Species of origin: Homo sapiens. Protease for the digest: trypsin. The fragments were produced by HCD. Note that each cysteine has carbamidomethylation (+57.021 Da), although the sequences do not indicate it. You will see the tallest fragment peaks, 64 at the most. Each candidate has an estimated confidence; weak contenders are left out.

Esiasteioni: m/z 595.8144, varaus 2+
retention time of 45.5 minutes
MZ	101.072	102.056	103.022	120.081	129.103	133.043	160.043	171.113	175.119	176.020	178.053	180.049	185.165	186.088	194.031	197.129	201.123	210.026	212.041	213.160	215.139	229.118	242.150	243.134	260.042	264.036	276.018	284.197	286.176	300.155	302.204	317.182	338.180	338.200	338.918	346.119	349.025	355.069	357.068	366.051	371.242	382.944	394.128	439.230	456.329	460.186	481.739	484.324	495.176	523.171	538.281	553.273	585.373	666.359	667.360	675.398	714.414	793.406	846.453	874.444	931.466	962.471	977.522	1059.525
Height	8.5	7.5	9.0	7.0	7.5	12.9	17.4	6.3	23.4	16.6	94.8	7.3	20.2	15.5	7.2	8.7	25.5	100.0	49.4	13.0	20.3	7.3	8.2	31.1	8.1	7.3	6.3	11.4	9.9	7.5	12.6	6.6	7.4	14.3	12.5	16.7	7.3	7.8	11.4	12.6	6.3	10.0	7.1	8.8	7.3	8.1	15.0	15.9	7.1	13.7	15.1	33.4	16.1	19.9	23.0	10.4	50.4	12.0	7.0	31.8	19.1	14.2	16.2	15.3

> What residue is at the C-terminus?
Leucine or isoleucine [L/I].

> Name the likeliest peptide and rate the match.
RITITECGQI - 99%

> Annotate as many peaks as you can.
714.41	b6
874.44	b7
243.13	y2-NH3
931.47	b8
585.37	b5
484.32	b4
1059.53	b9
133.04	immonium C(cam)
101.07	immonium Q
242.15	y2-H2O
460.19	y4-NH3
102.06	immonium E
300.16	y3-NH3
456.33	a4
846.45	a7
317.18	y3
371.24	b3